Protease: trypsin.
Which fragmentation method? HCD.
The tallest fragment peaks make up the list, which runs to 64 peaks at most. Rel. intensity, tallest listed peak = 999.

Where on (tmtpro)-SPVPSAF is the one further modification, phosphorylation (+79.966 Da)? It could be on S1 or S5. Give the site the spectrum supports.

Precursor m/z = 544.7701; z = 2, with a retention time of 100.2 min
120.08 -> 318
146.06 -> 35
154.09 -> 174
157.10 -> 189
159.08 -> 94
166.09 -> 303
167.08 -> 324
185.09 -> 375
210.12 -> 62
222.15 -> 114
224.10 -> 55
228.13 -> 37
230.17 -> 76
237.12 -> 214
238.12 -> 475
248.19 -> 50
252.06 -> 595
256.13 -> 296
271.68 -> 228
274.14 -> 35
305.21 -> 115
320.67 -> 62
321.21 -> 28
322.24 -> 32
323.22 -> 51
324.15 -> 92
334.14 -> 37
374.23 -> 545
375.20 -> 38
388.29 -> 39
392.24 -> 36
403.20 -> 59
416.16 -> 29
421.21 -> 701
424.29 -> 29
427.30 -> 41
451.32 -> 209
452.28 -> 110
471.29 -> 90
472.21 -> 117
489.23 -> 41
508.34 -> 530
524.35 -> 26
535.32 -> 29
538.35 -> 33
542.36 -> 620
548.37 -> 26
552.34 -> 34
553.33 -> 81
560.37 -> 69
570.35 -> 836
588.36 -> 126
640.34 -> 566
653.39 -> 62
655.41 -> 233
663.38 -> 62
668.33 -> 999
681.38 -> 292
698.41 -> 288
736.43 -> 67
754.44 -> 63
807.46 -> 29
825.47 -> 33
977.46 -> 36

A fit to y(4) at 421.21, b(1) at 472.21 and b(3) at 668.33 is obtained with S1 and not with S5. The peptide is (tmtpro)-S(ph)PVPSAF, with the modification on S1.

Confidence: near certain, 99%
Assigned peaks: 120.08: immonium F | 166.09: y(1) | 237.12: y(2) | 238.12: PSA-H2O internal | 256.13: PSA internal | 305.21: tag ion | 324.15: y(3) | 403.20: y(4)-H2O | 421.21: y(4) | 471.29: b(2)-H3PO4 | 472.21: b(1) | 570.35: b(3)-H3PO4 | 640.34: a(3) | 668.33: b(3) | 754.44: b(5)-H3PO4 | 825.47: b(6)-H3PO4